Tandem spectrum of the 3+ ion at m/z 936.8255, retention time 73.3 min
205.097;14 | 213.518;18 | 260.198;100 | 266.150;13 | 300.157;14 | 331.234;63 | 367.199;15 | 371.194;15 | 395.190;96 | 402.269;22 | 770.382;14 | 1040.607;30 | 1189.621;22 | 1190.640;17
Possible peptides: {"QQEIRDEEASRAEIIPPAEMLAAIK": "60%"}
Neutral mass: 2807.455 Da
Fragment matches: 260.198: y2, 266.150: int(PPA), 331.234: y3, 371.194: int(QEI), 395.190: int(PPAE), 402.269: y4, 770.382: b6

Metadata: The sample originates from Microbacterium sp. Sample conditions: strain: HG3. Enzyme: trypsin. The spectra were recorded on Q Exactive HF.